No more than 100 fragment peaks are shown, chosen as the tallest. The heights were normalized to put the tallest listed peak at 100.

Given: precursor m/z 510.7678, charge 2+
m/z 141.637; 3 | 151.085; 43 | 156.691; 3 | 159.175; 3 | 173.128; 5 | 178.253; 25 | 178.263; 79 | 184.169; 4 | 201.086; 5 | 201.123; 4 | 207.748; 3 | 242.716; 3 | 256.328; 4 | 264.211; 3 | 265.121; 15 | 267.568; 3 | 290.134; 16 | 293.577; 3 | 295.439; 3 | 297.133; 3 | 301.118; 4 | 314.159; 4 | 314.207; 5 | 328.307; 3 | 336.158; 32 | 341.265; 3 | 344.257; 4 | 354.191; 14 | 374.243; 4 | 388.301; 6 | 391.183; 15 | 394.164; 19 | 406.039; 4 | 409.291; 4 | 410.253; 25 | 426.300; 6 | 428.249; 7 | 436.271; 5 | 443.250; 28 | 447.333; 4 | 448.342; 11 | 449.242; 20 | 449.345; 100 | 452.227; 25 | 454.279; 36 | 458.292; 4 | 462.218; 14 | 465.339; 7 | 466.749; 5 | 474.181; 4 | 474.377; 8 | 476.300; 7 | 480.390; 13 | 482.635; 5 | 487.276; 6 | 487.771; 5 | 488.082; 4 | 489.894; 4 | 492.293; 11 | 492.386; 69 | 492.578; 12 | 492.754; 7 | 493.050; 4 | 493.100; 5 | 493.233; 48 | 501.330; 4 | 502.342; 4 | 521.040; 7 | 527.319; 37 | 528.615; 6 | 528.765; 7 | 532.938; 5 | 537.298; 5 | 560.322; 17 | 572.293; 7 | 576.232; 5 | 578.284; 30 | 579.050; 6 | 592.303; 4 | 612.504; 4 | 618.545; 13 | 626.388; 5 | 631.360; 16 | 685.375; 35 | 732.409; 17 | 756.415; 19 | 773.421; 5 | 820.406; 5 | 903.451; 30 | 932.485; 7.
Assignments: 265.121: y2 +M[Oxidation]V, 336.158: y3 +A, 449.242: y4 +L, 578.284: y5 +E, 820.406: y7 +LE, 201.123: b2 +SI, 314.207: b3 +L, 443.250: b4 +E, 572.293: b5 +E, 685.375: b6 +L, 756.415: b7 +A, 903.451: b8 +M[Oxidation], 173.128: a2
Best hit: SILEELAM[Oxidation]V
Posterior probability: 99%
Alternatives: none close
Modified residues: oxidation on M8; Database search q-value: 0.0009; Protein match: RAS guanyl-releasing protein 2 (RASGRP2, Q7LDG7); Location: 339-347; Protein's organism: Homo sapiens; Precursor neutral mass: 1019.521 Da; Residues whose order the peaks leave open: S1-I2
Another precursor seems to contribute: FLLWATAEA (2+, m/z 511.27): 290.134: y3, 374.243: b3, 391.183: y4, 462.218: y5, 560.322: b4, 631.360: b5, 732.409: b6, 932.485: b8

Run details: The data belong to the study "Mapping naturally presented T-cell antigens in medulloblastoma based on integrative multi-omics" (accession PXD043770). Biological source: Homo sapiens. Experimental condition: material: brain tumor tissue; clinical group: medulloblastoma; extract: HLA class I immunoprecipitation (W6/32). Enzyme: none (no digestion step). MS instrument: Orbitrap Fusion Lumos | fragmentation: CID.